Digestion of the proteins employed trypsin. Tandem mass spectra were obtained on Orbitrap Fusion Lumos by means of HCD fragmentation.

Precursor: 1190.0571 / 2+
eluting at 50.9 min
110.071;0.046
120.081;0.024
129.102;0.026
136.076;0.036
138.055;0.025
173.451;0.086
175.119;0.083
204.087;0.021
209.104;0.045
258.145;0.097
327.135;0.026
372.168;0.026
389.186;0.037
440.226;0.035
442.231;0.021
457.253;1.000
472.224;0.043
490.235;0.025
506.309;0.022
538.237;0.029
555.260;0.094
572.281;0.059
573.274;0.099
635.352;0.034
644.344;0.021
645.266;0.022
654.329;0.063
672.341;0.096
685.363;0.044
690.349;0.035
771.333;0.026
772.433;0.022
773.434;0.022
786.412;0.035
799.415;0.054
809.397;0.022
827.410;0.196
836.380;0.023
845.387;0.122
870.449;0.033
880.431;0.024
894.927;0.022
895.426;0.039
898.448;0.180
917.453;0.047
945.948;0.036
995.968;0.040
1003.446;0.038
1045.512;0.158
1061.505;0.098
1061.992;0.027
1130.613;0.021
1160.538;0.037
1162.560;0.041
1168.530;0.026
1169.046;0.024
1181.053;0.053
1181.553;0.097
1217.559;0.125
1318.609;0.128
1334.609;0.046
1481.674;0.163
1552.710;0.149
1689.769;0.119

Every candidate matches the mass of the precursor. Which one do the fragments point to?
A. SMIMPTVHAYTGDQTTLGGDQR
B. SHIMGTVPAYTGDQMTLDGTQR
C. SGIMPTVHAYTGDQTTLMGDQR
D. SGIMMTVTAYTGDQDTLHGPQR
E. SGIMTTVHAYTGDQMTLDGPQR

SGIMTTVHAYTGDQMTLDGPQR, listed as E. Matched b and y ions: 1 for A, 1 for B, 5 for C, 6 for D and 25 for E.

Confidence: 0.99
Interpreted peaks:
110.07 immonium H
136.08 immonium Y
175.12 y1
209.10 internal-HA
258.15 b3
372.17 internal-HAY
389.19 b4
440.23 y4-NH3
457.25 y4
472.22 b5-H2O
490.24 b5
572.28 y5
573.27 b6-H2O
672.34 b7-H2O
685.36 y6
690.35 b7
786.41 y7
799.42 a8
809.40 b8-H2O
827.41 b8
836.38 y15-H2O²⁺
845.39 y15²⁺
870.45 a9
880.43 b9-H2O
894.93 y16²⁺
895.43 b17-H2O²⁺
898.45 b9
917.45 y8
995.97 y18²⁺
1045.51 y9
1061.51 b10
1160.54 y10
1162.56 b11
1181.05 prec-H2O²⁺
1181.55 prec-NH3²⁺
1217.56 y11
1318.61 y12
1334.61 b13
1481.67 y13
1552.71 y14
1689.77 y15